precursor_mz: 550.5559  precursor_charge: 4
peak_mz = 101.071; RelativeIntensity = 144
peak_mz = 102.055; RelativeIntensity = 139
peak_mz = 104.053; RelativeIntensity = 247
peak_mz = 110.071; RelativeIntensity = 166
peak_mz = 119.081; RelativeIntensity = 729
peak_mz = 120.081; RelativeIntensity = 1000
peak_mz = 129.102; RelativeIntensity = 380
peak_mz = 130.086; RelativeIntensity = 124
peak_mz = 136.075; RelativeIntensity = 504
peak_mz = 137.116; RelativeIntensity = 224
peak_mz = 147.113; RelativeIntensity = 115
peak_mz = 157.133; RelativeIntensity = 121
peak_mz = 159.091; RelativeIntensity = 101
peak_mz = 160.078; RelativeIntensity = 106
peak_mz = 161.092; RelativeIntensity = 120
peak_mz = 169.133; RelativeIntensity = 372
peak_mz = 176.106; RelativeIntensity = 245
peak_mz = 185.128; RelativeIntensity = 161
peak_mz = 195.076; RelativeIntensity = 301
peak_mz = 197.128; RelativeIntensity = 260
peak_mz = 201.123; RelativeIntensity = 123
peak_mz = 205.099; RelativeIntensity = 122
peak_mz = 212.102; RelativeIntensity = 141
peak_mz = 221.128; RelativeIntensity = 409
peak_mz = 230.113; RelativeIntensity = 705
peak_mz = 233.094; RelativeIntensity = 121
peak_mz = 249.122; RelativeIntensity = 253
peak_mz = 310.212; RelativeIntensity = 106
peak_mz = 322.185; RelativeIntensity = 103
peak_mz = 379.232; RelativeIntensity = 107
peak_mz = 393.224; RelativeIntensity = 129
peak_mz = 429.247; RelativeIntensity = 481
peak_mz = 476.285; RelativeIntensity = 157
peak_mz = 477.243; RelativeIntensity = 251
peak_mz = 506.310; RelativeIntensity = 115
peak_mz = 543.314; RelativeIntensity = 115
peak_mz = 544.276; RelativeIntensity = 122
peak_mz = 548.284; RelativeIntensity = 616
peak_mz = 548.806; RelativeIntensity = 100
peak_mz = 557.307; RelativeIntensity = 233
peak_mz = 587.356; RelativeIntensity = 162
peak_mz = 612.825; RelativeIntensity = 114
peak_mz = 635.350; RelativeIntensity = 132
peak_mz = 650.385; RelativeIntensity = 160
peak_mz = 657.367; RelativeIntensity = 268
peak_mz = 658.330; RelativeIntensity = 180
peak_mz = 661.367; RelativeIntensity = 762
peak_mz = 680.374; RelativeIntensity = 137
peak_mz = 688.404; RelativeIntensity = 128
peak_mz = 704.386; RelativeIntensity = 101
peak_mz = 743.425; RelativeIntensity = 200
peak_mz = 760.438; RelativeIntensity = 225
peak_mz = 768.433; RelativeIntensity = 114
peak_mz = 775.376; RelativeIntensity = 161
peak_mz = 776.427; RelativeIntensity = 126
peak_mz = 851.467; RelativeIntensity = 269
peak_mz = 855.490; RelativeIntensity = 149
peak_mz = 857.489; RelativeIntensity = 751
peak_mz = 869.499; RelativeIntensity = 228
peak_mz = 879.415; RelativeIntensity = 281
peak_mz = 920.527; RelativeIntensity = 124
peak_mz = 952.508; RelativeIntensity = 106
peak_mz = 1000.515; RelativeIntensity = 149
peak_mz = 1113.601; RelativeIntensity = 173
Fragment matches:
y_1 +K	147.113
y_4 +GC[Carbamidomethyl]L	477.243
y_5 +A	548.284
y_6 +L	661.367
y_7 +V	760.438
y_8 +P	857.489
y_8^2	429.247
y_16^2	869.499
y_18^3 +MT	657.367
b_2 +TQ	230.113
y_1-H2O	129.102
y_1-NH3	130.086
b_2-H2O	212.102
int LPV	310.212
imm. Q	101.071
imm. E	102.055
imm. M	104.053
Best candidate: TQMTSAVREPKLPVLAGC[Carbamidomethyl]LK (prob. 90%)
Elemental formula: C95H167N27O28S2 | Matched intensity: 37% | Observed mass: 2198.194 Da | Residues the ladder does not order: T1-Q2, M3-T4, S5-L12, G17-L19

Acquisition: Source organism: Homo sapiens. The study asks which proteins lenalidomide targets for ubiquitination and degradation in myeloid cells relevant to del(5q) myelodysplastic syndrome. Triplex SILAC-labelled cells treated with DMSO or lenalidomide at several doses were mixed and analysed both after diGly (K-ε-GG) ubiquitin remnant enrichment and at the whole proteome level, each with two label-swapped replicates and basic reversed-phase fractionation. Conditions of this sample: extract: whole proteome; method: triplex SILAC (light/medium/heavy), basic reversed-phase fractionation, Q Exactive; silac mix: light lenalidomide 1 uM, medium lenalidomide 10 uM, heavy DMSO; fraction: 16. Digestion of the proteins employed trypsin. The technique used to fragment the peptides was HCD.